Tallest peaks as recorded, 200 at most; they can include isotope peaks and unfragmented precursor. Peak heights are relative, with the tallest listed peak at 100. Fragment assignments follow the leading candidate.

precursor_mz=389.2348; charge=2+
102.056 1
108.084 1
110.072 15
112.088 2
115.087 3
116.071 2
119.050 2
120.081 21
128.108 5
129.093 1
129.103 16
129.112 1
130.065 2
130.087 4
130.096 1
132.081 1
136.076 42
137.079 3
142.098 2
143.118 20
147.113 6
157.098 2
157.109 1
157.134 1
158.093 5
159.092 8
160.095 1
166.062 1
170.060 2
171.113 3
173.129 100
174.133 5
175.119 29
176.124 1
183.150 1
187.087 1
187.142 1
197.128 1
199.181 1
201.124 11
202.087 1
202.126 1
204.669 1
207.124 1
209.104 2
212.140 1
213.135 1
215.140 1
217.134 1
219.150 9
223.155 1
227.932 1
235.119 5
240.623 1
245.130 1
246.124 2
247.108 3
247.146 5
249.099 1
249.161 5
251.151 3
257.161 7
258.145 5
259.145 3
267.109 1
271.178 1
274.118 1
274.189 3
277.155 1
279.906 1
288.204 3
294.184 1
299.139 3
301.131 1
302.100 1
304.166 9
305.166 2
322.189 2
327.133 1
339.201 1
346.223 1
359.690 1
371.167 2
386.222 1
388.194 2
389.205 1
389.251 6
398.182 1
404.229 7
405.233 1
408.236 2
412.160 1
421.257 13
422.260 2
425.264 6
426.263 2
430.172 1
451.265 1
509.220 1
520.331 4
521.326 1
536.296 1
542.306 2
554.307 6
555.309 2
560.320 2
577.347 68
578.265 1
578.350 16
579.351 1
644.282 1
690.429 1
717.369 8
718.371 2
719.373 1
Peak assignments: 175.119 y1 +R, 274.189 y2 +V, 421.257 y3 +F, 520.331 y4 +V, 577.347 y5 +G, 690.429 y6 +L, 201.124 b2 +SL, 258.145 b3 +G, 157.109 y1-H2O, 158.093 y1-NH3, 257.161 y2-NH3, 404.229 y3-NH3, 560.320 y5-NH3, 339.201 b4-H2O, 173.129 a2, 129.103 internal GV-CO, 143.118 internal LG-CO, 157.098 internal GV, 171.113 internal LG, 219.150 internal VF-CO, 247.146 internal VF, 304.166 internal GVF, 112.088 Imm-R-NH3, 120.081 Imm-F, 174.133 a2 iso1, 176.124 y1 iso1, 202.126 b2 iso1, 305.166 internal GVF iso1, 405.233 y3-NH3 iso1, 422.260 y3 iso1, 578.350 y5 iso1, 579.351 y5 iso2
Best candidate: SLGVFVR - 99%
Monoisotopic mass: 776.4545 Da
Mass error: +0.7 ppm
Intensity explained: 64%
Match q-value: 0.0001
Source protein: Large ribosomal subunit protein bL28m (mrpl24, Q7SC44)
Position in protein: 132-138
Residues the ladder does not order: none

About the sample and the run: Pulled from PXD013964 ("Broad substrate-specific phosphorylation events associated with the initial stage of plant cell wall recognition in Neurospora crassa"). Source organism: Neurospora crassa. Sample conditions: strain: FGSC 2489; genotype: wild type; medium: Vogel's salts, pre-grown on 2% sucrose; treatment: cellobiose; dose: 0.5%; time: 2 minute. Proteolysis: trypsin. Instrument = Q Exactive.